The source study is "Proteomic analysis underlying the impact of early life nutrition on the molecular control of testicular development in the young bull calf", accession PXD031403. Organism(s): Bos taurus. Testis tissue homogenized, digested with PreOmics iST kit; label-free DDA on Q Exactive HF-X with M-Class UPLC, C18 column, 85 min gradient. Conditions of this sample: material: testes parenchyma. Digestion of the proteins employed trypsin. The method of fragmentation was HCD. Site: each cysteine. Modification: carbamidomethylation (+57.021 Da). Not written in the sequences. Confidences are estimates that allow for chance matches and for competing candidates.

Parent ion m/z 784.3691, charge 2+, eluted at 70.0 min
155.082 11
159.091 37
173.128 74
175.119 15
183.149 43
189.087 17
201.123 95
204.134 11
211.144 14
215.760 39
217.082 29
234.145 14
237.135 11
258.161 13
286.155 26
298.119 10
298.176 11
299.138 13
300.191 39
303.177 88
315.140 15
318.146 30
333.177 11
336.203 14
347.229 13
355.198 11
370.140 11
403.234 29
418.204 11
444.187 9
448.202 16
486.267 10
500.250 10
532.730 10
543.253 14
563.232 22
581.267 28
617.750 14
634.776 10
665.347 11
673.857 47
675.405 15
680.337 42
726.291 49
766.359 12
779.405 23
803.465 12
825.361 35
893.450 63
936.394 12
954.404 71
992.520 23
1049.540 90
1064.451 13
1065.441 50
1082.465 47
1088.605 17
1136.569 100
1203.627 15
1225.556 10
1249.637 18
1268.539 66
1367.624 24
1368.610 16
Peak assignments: {"204.134": "y2", "333.177": "y3", "448.202": "y4", "563.232": "y5", "726.291": "y6", "825.361": "y7", "954.404": "y8", "1082.465": "y9", "1268.539": "y10", "634.776": "y10^2+", "1367.624": "y11", "201.123": "b2", "300.191": "b3", "486.267": "b4", "936.394": "y8-18", "1064.451": "y9-18", "1065.441": "y9-17", "532.730": "y9-18^2+", "173.128": "a2", "444.187": "internal-WQE", "543.253": "internal-VWQE", "159.091": "immonium W"}
Peptide call: SIVWQEVYDDEGK
Match probability: 0.99
Other possibilities: -
PTMs: none
Elemental formula: C70H102N16O25
Mass error: +2.2 ppm
From protein: Beta-hexosaminidase (HEXB, H7BWW2)
Location: 382-394
Precursor neutral mass: 1566.724 Da
Another precursor seems to contribute: YGPLSGVNVVYDQR (2+), giving y1 175.119, y2 303.177, b3 318.146, y3 418.204, y4 581.267, y5 680.337, y6 779.405, y7 893.450, y8 992.520, y9 1049.540, y10 1136.569